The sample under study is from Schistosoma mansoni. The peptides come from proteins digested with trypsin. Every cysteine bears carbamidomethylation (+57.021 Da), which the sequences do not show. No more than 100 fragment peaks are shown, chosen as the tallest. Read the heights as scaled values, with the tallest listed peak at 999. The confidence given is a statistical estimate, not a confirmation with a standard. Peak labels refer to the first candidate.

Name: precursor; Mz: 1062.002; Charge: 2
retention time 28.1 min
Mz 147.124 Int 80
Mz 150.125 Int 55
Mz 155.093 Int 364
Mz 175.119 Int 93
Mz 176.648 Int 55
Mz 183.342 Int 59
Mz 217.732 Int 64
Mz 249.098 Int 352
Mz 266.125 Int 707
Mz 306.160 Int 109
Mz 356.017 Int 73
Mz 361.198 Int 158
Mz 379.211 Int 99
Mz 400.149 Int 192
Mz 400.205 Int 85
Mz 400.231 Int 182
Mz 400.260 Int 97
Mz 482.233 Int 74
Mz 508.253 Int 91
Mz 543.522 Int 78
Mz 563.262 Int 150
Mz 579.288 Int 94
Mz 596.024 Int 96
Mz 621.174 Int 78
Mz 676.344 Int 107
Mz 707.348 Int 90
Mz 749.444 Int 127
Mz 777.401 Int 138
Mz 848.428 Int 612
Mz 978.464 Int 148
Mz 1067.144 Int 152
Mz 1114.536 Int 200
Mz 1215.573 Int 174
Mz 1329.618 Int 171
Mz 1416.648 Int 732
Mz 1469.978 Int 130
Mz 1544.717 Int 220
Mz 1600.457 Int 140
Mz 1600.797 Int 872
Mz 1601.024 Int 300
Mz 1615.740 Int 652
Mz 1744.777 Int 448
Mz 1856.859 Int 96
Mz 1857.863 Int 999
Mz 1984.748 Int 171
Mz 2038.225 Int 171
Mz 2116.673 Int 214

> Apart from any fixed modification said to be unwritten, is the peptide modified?
No reportable modification.

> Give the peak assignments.
y1 +R (175.119); y2 +M (306.160); y4 +QE (563.262); y5 +I (676.344); y6 +T (777.401); y7 +A (848.428); y9 +HE (1114.536); y10 +T (1215.573); y11 +N (1329.618); y12 +S (1416.648); y13 +Q (1544.717); y14 +A (1615.740); y15 +E (1744.777); y16 +L (1857.863); b2 +HQ (266.125); b3 +L (379.211); b4 +E (508.253); b5 +A (579.288); b6 +Q (707.348); b2-NH3 (249.098); b3-H2O (361.198)

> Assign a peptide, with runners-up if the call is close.
HQLEAQSNTHEATIQEMR
Match confidence: 0.99

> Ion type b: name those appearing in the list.
b2, b3, b4, b5 and b6.